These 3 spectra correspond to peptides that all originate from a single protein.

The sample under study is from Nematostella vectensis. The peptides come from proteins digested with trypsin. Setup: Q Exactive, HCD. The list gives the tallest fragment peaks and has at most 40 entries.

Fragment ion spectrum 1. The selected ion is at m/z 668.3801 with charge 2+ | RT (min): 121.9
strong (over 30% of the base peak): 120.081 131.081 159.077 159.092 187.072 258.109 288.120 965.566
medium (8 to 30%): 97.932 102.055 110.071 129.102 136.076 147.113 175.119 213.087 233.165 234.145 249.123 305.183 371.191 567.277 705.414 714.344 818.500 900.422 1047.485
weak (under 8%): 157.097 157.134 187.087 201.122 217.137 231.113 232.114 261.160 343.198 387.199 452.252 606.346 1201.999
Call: DAAIFLVTSLASK [99%]
Annotation:
120.081	Imm-F
129.102	y1-H2O+
147.113	y1+
159.077	a2+
187.072	b2+
201.122	int. VT
233.165	int. IF-CO
234.145	y2+
258.109	b3+
261.160	int. IF
305.183	y3+
343.198	a4+
371.191	b4+
606.346	y6+
705.414	y7+
818.500	y8+
965.566	y9+

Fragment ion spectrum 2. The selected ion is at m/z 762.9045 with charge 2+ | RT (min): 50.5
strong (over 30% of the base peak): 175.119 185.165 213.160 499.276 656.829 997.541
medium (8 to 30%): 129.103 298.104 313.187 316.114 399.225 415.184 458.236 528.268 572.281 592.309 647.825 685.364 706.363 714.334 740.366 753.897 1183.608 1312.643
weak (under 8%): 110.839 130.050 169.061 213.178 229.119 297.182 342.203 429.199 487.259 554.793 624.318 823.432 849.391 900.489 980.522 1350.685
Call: IVEGEPSKINPADR [99%]
Annotation:
175.119	y1+
185.165	a2+
213.160	b2+
229.119	int. VE
298.104	int. EGE-H2O
313.187	int. PSK
316.114	int. EGE
342.203	b3+
399.225	b4+
415.184	int. VEGE
458.236	y4+
499.276	y9++
528.268	b5+
554.793	y10-H2O++
572.281	y5+
592.309	y11++
647.825	y12-H2O++
656.829	y12++
685.364	y6+
706.363	y13++
753.897	parent-H2O++
900.489	y8+
980.522	y9-NH3+
997.541	y9+
1183.608	y11+
1312.643	y12+
1350.685	b13+

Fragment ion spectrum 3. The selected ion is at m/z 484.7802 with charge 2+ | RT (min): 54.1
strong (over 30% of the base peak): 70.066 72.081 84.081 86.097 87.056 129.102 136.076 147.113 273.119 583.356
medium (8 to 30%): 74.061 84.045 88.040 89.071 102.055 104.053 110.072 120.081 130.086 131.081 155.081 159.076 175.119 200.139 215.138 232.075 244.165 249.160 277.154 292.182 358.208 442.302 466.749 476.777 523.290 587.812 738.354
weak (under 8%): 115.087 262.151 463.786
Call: TGNIPPLTR [95%]
Annotation:
70.066	Imm-P
74.061	a1+
86.097	Imm-L/I
87.056	Imm-N
131.081	a2+
159.076	b2+
175.119	y1+
273.119	b3+
292.182	y5++
583.356	y5+

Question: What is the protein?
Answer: Exportin-2 (NEMVEDRAFT_v1g185581, A7S4K7).

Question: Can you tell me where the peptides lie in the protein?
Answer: IVEGEPSKINPADR (34-47), DAAIFLVTSLASK (386-398), TGNIPPLTR (656-664).

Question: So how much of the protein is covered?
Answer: They cover 36 of 926 residues (4%).